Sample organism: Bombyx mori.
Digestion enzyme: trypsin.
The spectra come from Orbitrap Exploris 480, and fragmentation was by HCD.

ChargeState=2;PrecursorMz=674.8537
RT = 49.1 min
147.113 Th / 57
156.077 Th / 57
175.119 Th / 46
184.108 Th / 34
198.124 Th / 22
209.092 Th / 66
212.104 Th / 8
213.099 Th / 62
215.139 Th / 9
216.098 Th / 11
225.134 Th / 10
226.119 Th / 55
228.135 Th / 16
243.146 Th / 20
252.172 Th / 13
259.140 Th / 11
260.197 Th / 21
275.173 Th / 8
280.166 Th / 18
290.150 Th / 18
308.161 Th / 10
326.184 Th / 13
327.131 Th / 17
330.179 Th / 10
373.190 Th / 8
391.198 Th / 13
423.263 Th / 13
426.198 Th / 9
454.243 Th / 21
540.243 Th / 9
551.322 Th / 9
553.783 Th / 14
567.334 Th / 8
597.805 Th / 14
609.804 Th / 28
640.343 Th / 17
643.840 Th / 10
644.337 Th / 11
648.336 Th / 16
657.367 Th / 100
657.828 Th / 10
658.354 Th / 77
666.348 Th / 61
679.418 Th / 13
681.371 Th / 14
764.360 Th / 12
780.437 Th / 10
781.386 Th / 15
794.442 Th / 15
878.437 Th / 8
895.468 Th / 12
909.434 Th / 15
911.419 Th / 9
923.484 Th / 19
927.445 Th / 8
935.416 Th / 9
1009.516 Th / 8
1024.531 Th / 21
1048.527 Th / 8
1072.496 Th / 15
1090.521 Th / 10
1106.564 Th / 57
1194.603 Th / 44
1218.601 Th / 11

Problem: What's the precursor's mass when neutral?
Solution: 1347.693 Da, from (m/z − 1.00728) × 2.

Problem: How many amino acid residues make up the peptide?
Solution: It has 13 residues.

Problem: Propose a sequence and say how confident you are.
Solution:
1. NKPNDVNLGAIGH [99%]

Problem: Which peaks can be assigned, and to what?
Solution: {"y1": 156.077, "y2": 213.099, "b2-H2O": 225.134, "b2-NH3": 226.119, "b2": 243.146, "y3": 326.184, "internal-PND": 327.131, "internal-PNDV": 426.198, "b4": 454.243, "internal-PNDVN": 540.243, "y11^2+": 553.783, "y6": 567.334, "parent-NH3^2+": 666.348, "y7": 681.371, "y8": 780.437, "b8-NH3": 878.437, "b8": 895.468, "y10": 1009.516, "y11": 1106.564}

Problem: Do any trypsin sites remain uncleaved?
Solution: No, none.

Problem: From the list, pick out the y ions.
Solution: y1, y2, y3, y6, y7, y8, y10 and y11.